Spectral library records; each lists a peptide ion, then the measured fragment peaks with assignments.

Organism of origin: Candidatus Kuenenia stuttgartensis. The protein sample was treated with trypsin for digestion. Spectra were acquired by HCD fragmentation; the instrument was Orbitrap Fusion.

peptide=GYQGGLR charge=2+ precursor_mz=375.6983
(122.801 2) (122.862 1) (129.103 4) (130.087 2) (136.076 82)[immonium Y] (138.662 2) (141.067 2) (143.119 3)[GL-28 internal]
(147.114 5) (147.751 1) (156.114 2) (157.764 1) (158.093 8)[y1-17] (168.078 2) (168.831 2) (168.886 2)
(169.062 3) (171.114 2)[GL internal] (173.117 2) (173.472 2) (175.120 28)[y1] (178.054 1) (181.098 3) (181.104 2)
(181.165 2) (181.246 1) (187.145 4) (193.098 100)[a2] (201.125 3) (210.026 2) (210.109 1) (215.115 2)
(221.093 7)[b2] (227.255 1) (228.136 2)[GGL internal] (229.094 2) (235.145 2) (243.110 2)[QGG internal] (256.652 19) (257.144 3)[y5-17^2+]
(260.198 3) (271.178 5)[y2-17] (287.008 2) (288.205 3)[y2] (306.161 3) (310.189 3) (311.173 6) (328.200 4)[y3-17]
(338.184 3) (345.226 10)[y3] (355.210 1) (356.195 2)[QGGL internal] (385.221 7)[y4-17] (402.248 65)[y4] (452.264 3) (488.285 3)
(495.270 3) (496.254 2) (512.296 10) (513.280 31)[y5-17] (530.307 55)[y5] (533.307 2) (535.231 2) (651.349 2)
ID confidence: 0.99

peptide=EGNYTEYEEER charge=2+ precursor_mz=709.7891
(123.737 3) (136.076 22)[immonium Y] (144.049 5) (169.062 10)[b2-18] (172.073 4)[GN internal] (175.120 11)[y1] (178.054 16) (182.433 3)
(187.072 6)[b2] (196.195 3) (210.026 6) (211.575 3) (213.088 3) (228.837 3) (233.093 2) (238.083 3)
(248.439 3) (250.120 8) (260.042 4) (265.120 4)[YT internal] (283.105 38)[b3-18] (286.141 3) (301.116 21)[b3] (304.163 16)[y2]
(334.142 3) (343.163 5) (363.168 3) (373.152 3) (391.163 14) (401.148 9) (418.174 11) (419.158 3)
(433.206 14)[y3] (436.185 6)[a4] (436.277 3) (446.169 6)[b4-18] (462.237 7) (464.180 4)[b4] (484.185 3) (490.232 6)
(502.196 4) (512.180 9) (529.207 9) (530.190 8) (544.240 3)[y4-18] (547.218 6)[b5-18] (560.264 3) (562.250 22)[y4]
(638.280 5) (638.781 6) (641.224 3) (658.250 3) (673.349 2) (683.269 5) (691.782 3) (725.314 58)[y5]
(836.346 15)[y6-18] (854.357 57)[y6] (937.395 5)[y7-18] (955.405 100)[y7] (1100.459 3)[y8-18] (1118.469 27)[y8] (1232.515 4)[y9] (1300.506 3)
ID confidence: 0.99

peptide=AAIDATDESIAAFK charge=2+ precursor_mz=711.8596
(120.081 15)[immonium F] (129.103 13)[y1-18] (130.087 6)[y1-17] (136.076 10) (143.082 21)[b2] (147.114 12)[y1] (155.442 4) (157.134 9)[AI-28 internal]
(160.044 6) (173.469 6) (173.474 5) (176.021 5) (178.054 29) (182.130 5) (183.114 9)[SI-18 internal] (185.129 5)[AI internal]
(187.109 5) (187.145 5) (200.140 16) (201.124 14)[SI internal] (210.026 13) (211.145 7) (228.135 7) (229.119 29)[ID internal]
(256.167 11)[b3] (258.110 16) (288.121 5)[DAT internal] (294.183 16)[y2] (300.157 17)[AID internal] (325.189 5) (329.147 17) (365.220 22)[y3]
(371.194 16)[b4] (417.215 5) (427.200 6) (430.196 5) (436.257 33)[y4] (444.226 5) (445.210 4) (549.342 10)[y5]
(575.278 5)[y11-18^2+] (619.224 5) (636.375 22)[y6] (650.336 7) (670.308 5) (714.298 5) (725.350 7) (743.361 31)
(747.408 5)[y7-18] (765.418 24)[y7] (777.401 5) (785.335 5) (803.346 6) (856.372 6)[b9-18] (874.382 5)[b9] (880.445 45)[y8]
(963.483 5)[y9-18] (981.493 71)[y9] (1034.520 8)[y10-18] (1052.531 52)[y10] (1090.547 12) (1149.546 13)[y11-18] (1167.558 100)[y11] (1280.643 10)[y12]
ID confidence: 0.99

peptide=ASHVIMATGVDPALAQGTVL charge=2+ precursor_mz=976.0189
(123.551 18) (123.554 18) (123.621 19) (131.153 18) (131.156 17) (131.229 19) (139.478 18) (139.482 19)
(148.627 19) (148.715 16) (158.696 23) (169.830 21) (169.840 16) (173.470 21) (178.054 80) (182.178 19)
(182.213 16) (195.929 16) (196.018 15) (200.104 16)[AQ internal] (200.140 27) (210.027 62) (211.292 17) (228.510 18)
(228.534 21) (231.172 17)[y2] (240.136 21) (247.977 18) (269.126 29) (270.001 16) (270.115 15) (284.126 17)[DPA internal]
(295.106 17) (296.137 35)[b3] (340.163 22) (357.066 19) (395.205 77)[b4] (395.643 16) (468.248 15) (481.279 19)[PALAQ internal]
(508.291 67)[b5] (590.299 30)[b12^2+] (621.339 20) (625.817 45)[b13^2+] (634.767 17) (639.330 41)[b6] (682.358 24)[b14^2+] (710.369 59)[b7]
(717.877 21)[b15^2+] (728.692 16) (729.018 15) (793.408 18)[b8-18] (811.418 43)[b8] (850.428 25)[b9-18] (861.919 16) (868.439 26)[b9]
(967.507 71)[b10] (1064.524 17)[b11-18] (1082.534 100)[b11] (1248.667 20) (1249.671 44) (1250.618 42)[b13] (1363.710 42)[b14] (1434.747 40)[b15]
ID confidence: 0.99

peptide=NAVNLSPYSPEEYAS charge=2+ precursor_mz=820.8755
(123.378 7) (129.103 9) (130.969 7) (130.972 7) (130.983 7) (136.076 49)[immonium Y] (139.283 7) (139.286 8)
(139.298 8) (158.093 8)[a2] (158.488 7) (160.044 13) (169.624 7) (173.473 10) (176.021 11) (177.088 10)[y2]
(178.054 100) (181.927 8) (186.088 17)[b2] (195.647 7) (207.114 9) (210.026 64) (210.987 7) (211.010 8)
(214.120 10) (227.104 15) (228.230 8) (235.109 8) (262.058 13) (285.157 36)[b3] (329.147 39) (348.157 11)[SPY internal]
(356.147 38)[PEE internal] (398.060 11) (399.201 14)[b4] (400.221 23) (413.217 8) (428.216 92) (443.179 11)[SPEE internal] (491.215 7)
(495.259 11)[b5-17] (499.290 12) (510.258 8) (512.286 20)[b5] (519.211 17)[PEEY internal] (527.285 55) (554.296 8) (574.254 9)[PYSPE internal]
(582.291 15)[b6-17] (590.249 15)[PEEYA internal] (599.318 19)[b6] (606.244 12) (677.281 17)[y6-18] (695.292 25)[y6] (703.297 29)[PYSPEE internal] (782.323 8)[y7]
(790.330 13) (866.361 11) (929.442 7)[b9-17] (937.398 9) (946.466 12)[b9] (1024.431 12)[y9-18] (1042.441 21)[y9] (1301.607 9)[b12]
ID confidence: 0.99

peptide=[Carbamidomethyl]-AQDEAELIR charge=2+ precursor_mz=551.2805
(129.103 4) (133.062 4) (146.093 27) (157.098 3) (159.077 5) (175.120 13)[y1] (178.054 4) (183.078 5)
(184.109 4) (185.093 4) (185.166 10) (186.089 3) (186.125 2) (187.073 7) (200.141 3) (212.104 15)
(213.161 5) (215.140 2) (229.131 3)[a2] (246.146 2) (257.126 12)[b2] (258.146 2) (273.121 3) (276.168 3)
(286.141 7) (288.205 6)[y2] (299.173 2) (302.100 2) (327.132 4) (359.206 2) (372.154 4)[b3] (401.289 13)[y3]
(478.248 8)[y8-18^2+] (507.245 3) (529.265 2) (530.333 13)[y4] (533.765 8) (559.324 2) (563.787 3) (601.335 12)
(601.370 26)[y5] (626.341 5) (642.350 3) (656.328 6) (658.356 3) (674.340 4) (687.382 3) (702.382 13)
(712.402 4)[y6-18] (714.383 3) (730.414 27)[y6] (761.372 4) (815.467 8) (827.430 2)[y7-18] (842.417 2) (845.441 100)[y7]
(855.499 4) (872.406 3) (890.416 8) (900.447 6) (955.487 3)[y8-18] (956.474 26)[y8-17] (973.501 18)[y8] (1013.482 8)
ID confidence: 0.85